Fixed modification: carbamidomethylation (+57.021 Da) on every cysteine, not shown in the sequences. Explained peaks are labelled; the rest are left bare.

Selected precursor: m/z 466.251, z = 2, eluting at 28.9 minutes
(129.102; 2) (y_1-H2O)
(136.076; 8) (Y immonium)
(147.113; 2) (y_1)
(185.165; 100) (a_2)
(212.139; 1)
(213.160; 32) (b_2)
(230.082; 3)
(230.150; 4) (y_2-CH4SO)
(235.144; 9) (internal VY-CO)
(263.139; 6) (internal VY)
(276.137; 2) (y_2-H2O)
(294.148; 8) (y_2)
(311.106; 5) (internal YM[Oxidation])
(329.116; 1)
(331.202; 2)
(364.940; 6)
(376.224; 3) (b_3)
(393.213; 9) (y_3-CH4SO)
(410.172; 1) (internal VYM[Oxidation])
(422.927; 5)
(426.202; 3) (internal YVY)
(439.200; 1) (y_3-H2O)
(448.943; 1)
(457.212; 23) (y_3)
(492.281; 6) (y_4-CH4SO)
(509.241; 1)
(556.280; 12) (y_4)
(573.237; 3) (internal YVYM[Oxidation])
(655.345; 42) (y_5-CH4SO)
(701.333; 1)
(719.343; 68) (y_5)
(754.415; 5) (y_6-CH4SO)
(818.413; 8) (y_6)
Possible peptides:
#1 IVYVYM[Oxidation]K (prob. 0.99)
Elemental formula: C45H70N8O11S
Order taken from the database: none

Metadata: Sample: Homo sapiens. Digested with trypsin. The experiment used HCD for fragmentation.